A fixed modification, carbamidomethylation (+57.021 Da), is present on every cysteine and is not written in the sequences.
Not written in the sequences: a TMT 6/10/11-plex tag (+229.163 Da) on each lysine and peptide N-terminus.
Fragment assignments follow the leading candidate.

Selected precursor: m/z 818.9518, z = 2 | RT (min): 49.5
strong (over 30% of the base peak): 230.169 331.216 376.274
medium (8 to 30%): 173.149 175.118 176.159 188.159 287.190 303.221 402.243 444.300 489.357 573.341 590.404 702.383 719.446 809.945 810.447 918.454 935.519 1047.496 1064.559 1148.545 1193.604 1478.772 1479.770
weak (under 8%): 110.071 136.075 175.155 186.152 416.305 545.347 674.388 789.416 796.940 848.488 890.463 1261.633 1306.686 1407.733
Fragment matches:
ion	m/z
y1	376.274
y2	489.357
y3	590.404
y4	719.446
y5	848.488
y6	935.519
y7	1064.559
y8	1193.604
y9	1306.686
b1	331.216
b2	444.300
b3	573.341
b4	702.383
b5	789.416
b6	918.454
b7	1047.496
b8	1148.545
b9	1261.633
a1	303.221
a2	416.305
a3	545.347
a4	674.388
a6	890.463
parent-H2O 2+	809.945
whole tag	230.169
parent-H2O 2+ iso1	810.447
Sequence: TIEESEETLK
P(correct): 99%
Modified residues: only the fixed ones
Chemical formula: C65[13C]8H123N13[15N]2O26
Monoisotopic mass: 1635.8973 Da
Precursor mass error: -5.0 ppm
Explained intensity: 79%
Protein: Structural maintenance of chromosomes protein 2 (Smc2, Q8CG48)
Observed mass: 1635.889 Da

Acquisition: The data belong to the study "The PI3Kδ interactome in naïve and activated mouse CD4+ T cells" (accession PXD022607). The sample under study is from Mus musculus. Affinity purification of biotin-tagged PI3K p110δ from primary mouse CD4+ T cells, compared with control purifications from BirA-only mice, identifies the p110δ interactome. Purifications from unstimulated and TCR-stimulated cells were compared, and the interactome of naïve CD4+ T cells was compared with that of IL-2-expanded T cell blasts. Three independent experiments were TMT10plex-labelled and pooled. Sample conditions: material: CD4+ T cell blasts; extract: streptavidin affinity purification; mixed: p110δ-AviTag vs control pull-down, unstimulated vs TCR-stimulated. Digested with trypsin. Acquisition details: instrument Q Exactive Plus, fragmentation HCD.